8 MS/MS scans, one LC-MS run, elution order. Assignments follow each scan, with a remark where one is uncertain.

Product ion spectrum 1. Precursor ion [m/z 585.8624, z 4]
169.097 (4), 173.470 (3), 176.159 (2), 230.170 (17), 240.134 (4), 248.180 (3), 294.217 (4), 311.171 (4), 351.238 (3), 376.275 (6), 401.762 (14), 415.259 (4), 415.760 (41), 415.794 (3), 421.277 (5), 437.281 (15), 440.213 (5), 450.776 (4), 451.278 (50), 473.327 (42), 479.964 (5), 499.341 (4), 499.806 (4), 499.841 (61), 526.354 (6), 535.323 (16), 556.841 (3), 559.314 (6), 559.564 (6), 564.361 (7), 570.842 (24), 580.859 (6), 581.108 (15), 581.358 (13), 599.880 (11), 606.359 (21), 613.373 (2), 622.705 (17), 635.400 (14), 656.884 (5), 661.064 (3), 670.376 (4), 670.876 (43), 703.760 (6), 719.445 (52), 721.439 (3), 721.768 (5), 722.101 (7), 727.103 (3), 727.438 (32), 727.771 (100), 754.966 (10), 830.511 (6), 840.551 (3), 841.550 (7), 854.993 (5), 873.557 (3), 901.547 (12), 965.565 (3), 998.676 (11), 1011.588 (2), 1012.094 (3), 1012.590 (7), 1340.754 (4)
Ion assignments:
376.275	y1
473.327	y2
415.794	y3^2
998.676	y5
499.841	y5^2
564.361	y6^2
599.880	y7^2
635.400	y8^2
719.445	y10^2
479.964	y10^3
754.966	y11^2
294.217	b1^2
351.238	b2^2
830.511	b3
415.760	b3^2
901.547	b4
451.278	b4^2
499.806	b5^2
535.323	b6^2
570.842	b7^2
606.359	b8^2
1340.754	b9
670.876	b9^2
622.705	b12^3
873.557	a4
580.859	precursor-H2O^4
581.108	precursor-NH3^4
169.097	internal AP
240.134	internal APA
311.171	internal APAA
440.213	internal PAAAE
526.354	internal PAK[TMT6plex]
230.170	cleaved tag
581.358	precursor-NH3^4 13C
Best match: [TMT6plex]-K[TMT6plex]NEAPAAAEPAK[TMT6plex]PK[TMT6plex] with an M+2 precursor - 99%
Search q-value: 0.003

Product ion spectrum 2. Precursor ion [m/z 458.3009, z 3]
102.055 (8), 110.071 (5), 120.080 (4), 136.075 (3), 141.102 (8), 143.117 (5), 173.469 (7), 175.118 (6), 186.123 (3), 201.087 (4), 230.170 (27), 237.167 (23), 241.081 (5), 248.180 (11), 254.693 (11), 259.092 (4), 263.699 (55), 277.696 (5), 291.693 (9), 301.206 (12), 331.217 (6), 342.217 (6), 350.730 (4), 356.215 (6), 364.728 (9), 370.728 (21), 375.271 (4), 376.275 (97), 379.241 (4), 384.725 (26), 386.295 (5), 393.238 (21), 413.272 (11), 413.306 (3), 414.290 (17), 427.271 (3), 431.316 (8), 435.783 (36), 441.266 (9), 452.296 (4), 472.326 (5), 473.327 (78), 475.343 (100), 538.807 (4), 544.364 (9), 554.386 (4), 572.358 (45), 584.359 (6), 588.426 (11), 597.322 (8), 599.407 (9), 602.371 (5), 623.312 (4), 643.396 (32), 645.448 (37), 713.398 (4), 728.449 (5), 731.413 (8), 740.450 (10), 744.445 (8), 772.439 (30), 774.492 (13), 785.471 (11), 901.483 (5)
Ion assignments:
376.275	y1
473.327	y2
237.167	y2^2
544.364	y3
301.206	b1
414.290	b2
572.358	b4
643.396	b5
386.295	a2
230.170	cleaved tag
Best match: [TMT6plex]-ALASALAAPK[TMT6plex] with an M+2 precursor - 99%
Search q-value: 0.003

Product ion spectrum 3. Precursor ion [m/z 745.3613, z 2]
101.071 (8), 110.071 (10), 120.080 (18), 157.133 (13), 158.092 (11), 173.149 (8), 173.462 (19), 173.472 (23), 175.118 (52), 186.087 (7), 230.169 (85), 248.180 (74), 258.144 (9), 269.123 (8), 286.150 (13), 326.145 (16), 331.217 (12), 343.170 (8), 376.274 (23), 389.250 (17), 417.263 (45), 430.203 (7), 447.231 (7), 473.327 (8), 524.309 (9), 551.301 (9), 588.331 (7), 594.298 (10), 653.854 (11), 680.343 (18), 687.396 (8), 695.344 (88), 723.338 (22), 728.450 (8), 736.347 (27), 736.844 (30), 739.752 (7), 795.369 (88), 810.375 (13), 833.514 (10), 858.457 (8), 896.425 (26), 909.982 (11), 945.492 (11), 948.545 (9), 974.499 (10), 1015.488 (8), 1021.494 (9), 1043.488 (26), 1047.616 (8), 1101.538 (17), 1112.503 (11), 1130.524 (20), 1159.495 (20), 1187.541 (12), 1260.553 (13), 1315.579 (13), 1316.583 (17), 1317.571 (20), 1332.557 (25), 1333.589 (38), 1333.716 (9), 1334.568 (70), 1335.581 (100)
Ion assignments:
175.118	y1
447.231	y4
594.298	y5
695.344	y6
810.375	y7
1159.495	y9
331.217	b1
680.343	b3
795.369	b4
896.425	b5
1043.488	b6
1130.524	b7
1187.541	b8
158.092	y1-NH3
286.150	y2-NH3
343.170	y3-NH3
430.203	y4-NH3
1112.503	b7-H2O
1015.488	a6
736.347	precursor-H2O^2
736.844	precursor-NH3^2
101.071	Imm-Q
120.080	Imm-F
230.169	cleaved tag
Best match: [TMT6plex]-TYE[Carbamidomethyl]DTFSGQR - 55%

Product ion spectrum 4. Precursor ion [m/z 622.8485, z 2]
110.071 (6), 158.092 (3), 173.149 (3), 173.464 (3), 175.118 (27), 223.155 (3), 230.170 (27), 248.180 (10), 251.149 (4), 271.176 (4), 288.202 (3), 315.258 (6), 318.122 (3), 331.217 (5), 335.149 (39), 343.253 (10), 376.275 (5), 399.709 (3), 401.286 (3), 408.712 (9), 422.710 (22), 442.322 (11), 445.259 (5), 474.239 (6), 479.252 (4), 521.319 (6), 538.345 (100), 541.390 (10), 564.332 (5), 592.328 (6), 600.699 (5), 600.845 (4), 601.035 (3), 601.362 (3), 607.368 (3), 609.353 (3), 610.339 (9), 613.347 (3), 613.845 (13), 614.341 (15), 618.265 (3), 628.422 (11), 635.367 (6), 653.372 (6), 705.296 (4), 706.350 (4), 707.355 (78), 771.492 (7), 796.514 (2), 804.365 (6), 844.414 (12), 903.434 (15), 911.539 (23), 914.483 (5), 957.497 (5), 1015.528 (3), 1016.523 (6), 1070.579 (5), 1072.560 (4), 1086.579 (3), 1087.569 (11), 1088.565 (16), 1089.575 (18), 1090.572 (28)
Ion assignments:
175.118	y1
288.202	y2
401.286	y3
538.345	y4
653.372	y5
914.483	y7
331.217	b1
445.259	b2
592.328	b3
707.355	b4
844.414	b5
422.710	b5^2
957.497	b6
479.252	b6^2
1070.579	b7
158.092	y1-NH3
271.176	y2-NH3
521.319	y4-NH3
564.332	a3
613.845	precursor-H2O^2
614.341	precursor-NH3^2
223.155	internal HI-CO
251.149	internal HI
110.071	Imm-H
230.170	cleaved tag
Best match: [TMT6plex]-TNFN[Deamidated]HILR - 99%
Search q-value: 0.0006

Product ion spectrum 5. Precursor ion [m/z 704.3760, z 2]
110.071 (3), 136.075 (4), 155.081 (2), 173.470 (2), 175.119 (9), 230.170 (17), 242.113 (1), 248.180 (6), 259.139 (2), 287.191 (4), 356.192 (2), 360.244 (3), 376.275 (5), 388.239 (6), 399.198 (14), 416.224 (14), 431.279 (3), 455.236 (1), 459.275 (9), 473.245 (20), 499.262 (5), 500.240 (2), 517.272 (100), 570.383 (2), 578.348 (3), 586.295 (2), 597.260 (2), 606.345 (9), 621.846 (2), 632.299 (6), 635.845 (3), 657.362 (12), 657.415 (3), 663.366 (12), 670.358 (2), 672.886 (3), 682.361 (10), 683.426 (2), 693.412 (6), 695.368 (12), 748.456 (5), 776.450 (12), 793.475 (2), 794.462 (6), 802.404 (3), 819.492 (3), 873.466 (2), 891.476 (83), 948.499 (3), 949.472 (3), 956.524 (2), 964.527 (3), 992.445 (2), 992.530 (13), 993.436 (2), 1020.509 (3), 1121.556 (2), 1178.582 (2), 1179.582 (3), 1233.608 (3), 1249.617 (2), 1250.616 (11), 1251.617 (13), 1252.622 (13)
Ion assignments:
175.119	y1
416.224	y4
517.272	y5
632.299	y6
802.404	y8
949.472	y9
1020.509	y10
1121.556	y11
287.191	b1
388.239	b2
459.275	b3
606.345	b4
663.366	b5
776.450	b6
891.476	b7
992.530	b8
399.198	y4-NH3
499.262	y5-H2O
500.240	y5-NH3
873.466	b7-H2O
360.244	a2
431.279	a3
578.348	a4
748.456	a6
964.527	a8
695.368	precursor-H2O^2
155.081	internal PG
242.113	internal PGS
230.170	cleaved tag
Best match: [TMT6plex]-GTAFGLN[Deamidated]TPGSR - 99%
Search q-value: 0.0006

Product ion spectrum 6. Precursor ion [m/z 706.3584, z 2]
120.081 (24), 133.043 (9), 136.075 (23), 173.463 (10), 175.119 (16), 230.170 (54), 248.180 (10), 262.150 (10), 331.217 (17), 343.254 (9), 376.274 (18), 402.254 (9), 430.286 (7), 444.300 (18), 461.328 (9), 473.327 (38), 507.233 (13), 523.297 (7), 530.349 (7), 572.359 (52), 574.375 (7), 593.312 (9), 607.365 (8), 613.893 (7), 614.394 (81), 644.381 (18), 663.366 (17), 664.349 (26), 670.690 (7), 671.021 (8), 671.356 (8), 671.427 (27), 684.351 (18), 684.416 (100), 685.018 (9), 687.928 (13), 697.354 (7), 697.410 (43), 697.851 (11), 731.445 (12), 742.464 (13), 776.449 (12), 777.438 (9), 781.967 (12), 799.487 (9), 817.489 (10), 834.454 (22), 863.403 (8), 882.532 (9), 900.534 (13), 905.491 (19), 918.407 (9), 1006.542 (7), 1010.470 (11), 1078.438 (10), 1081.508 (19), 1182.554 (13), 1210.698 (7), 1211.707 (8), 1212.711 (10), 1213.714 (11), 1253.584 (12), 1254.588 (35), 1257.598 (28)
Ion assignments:
175.119	y1
507.233	y4
863.403	y7
1010.470	y8
1081.508	y9
331.217	b1
402.254	b2
663.366	b4
776.449	b5
905.491	b6
1006.542	b7
697.354	precursor-H2O^2
697.851	precursor-NH3^2
120.081	Imm-F
133.043	Imm-C(cam)
230.170	cleaved tag
Best match: [TMT6plex]-TAFNLETC[Carbamidomethyl]AR - 99%
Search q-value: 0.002

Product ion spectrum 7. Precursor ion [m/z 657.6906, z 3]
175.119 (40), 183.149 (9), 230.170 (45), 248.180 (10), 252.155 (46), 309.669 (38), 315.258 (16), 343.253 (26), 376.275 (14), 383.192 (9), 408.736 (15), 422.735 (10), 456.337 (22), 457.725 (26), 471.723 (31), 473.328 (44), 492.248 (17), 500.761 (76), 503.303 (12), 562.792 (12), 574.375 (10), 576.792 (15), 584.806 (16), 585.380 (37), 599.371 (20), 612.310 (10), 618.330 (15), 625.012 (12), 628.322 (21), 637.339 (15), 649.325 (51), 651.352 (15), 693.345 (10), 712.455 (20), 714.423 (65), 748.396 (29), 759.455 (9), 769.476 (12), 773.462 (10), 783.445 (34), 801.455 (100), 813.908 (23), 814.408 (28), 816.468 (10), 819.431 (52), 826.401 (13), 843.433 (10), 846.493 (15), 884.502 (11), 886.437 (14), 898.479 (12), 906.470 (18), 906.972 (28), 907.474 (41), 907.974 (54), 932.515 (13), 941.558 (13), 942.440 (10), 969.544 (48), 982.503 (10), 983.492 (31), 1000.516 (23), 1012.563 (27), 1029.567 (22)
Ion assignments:
175.119	y1
503.303	y4
252.155	y4^2
618.330	y5
309.669	y5^2
1000.516	y9
500.761	y9^2
584.806	y11^2
628.322	y12^2
813.908	y15^2
343.253	b1
456.337	b2
585.380	b3
714.423	b4
801.455	b5
969.544	b7
886.437	y8-NH3
982.503	y9-H2O
983.492	y9-NH3
492.248	y9-NH3^2
783.445	b5-H2O
315.258	a1
773.462	a5
651.352	precursor-NH3^3
383.192	internal PGLD
230.170	cleaved tag
814.408	y15^2 13C
Best match: [TMT6plex]-ILEESPAPGLDDATRR with an M+2 precursor - 99%
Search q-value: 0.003

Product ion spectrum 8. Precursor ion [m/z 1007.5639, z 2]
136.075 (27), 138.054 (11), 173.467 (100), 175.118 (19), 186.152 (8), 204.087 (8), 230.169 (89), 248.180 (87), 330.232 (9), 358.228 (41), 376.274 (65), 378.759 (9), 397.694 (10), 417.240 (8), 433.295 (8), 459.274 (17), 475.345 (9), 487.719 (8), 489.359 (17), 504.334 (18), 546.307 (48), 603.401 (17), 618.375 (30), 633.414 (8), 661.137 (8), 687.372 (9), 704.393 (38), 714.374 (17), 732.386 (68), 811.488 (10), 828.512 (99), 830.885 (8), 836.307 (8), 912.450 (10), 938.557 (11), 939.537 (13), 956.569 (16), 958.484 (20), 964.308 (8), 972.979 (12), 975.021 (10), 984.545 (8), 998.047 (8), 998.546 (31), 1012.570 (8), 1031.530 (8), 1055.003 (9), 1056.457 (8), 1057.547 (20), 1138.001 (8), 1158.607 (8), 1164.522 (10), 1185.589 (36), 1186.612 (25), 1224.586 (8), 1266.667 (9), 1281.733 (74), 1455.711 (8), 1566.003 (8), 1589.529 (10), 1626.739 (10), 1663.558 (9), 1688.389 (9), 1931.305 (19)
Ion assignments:
376.274	y1
504.334	y2
618.375	y3
828.512	y5
956.569	y6
1281.733	y9
358.228	b1
459.274	b2
546.307	b3
732.386	b4
958.484	b6
1057.547	b7
811.488	y5-NH3
939.537	y6-NH3
714.374	b4-H2O
330.232	a1
704.393	a4
998.047	precursor-H2O^2
998.546	precursor-NH3^2
230.169	cleaved tag
Best match: [TMT6plex]-QTSWPEVQPINQK[TMT6plex] with an M+1 precursor - 99%
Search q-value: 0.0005

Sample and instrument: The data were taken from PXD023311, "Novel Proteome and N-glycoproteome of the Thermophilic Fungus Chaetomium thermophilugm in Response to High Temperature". Organism: Thermochaetoides thermophila. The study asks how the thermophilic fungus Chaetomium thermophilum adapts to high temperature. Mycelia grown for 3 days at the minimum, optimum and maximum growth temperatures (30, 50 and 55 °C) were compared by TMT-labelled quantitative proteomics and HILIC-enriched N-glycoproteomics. Sample conditions: strain: CGMCC 3.17990; material: mycelium; medium: CCM medium; time: 3 days growth; temperature: 30, 50 and 55 °C mixed in one TMT set; fraction: 8. Enzyme used for proteolysis: trypsin. The mass spectrometer used was Q Exactive Plus, with HCD as the fragmentation method.